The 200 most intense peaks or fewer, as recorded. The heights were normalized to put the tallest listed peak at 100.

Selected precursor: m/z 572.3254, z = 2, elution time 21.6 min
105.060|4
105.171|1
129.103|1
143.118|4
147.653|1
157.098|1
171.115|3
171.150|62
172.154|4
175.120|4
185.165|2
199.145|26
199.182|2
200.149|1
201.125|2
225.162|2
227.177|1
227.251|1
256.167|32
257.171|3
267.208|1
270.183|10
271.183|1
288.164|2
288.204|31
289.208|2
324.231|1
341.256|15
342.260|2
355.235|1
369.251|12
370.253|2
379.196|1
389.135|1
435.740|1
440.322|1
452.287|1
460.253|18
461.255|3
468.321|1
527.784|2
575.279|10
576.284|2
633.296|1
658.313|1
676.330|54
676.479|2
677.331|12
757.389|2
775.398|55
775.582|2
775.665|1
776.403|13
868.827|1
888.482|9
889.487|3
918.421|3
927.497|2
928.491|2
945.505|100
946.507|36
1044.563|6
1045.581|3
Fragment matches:
ion	m/z
int VG-CO	129.10
int GL-CO	143.12
int VG	157.10
int GL	171.12
a2	171.15
a2 13C	172.15
y1	175.12
b2	199.15
b2 13C	200.15
int VT	201.13
b3	256.17
b3 13C	257.17
int VGL	270.18
y2	288.20
y2 13C	289.21
a4	341.26
a4 13C	342.26
b4	369.25
b4 13C	370.25
y7-H2O 2+	379.20
int TDGD	389.14
y8-H2O 2+	435.74
a5	440.32
y4	460.25
y4 13C	461.26
b5	468.32
y5	575.28
y5 13C	576.28
y6-H2O	658.31
y6	676.33
y6 13C	677.33
y7-H2O	757.39
y7	775.40
y7 13C	776.40
y8	888.48
y8 13C	889.49
y9-H2O	927.50
y9	945.51
y9 13C	946.51
Plausible peptides:
1. VVGLVTDGDLR (99%)
PTMs: none; Chemical formula: C49H86N14O17; Bond coverage: 8 of 10; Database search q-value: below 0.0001; Protein: CBS domain protein (DEACI_0430, A0A8S0WVR3); Location: 43-53; Species: Acididesulfobacillus acetoxydans; Neutral mass: 1142.636 Da; Order not shown by the fragments: G8-D9

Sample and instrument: This sample is of Acididesulfobacillus acetoxydans origin. Experimental condition: strain: DSM 29876; material: cells; medium: anoxic basal medium with glycerol and yeast extract; time: mid-exponential phase; treatment: nitrate as electron acceptor (20 mM nitrate). The digest was prepared with trypsin. The measurements used Orbitrap Exploris 480 as the mass spectrometer and HCD for fragmentation.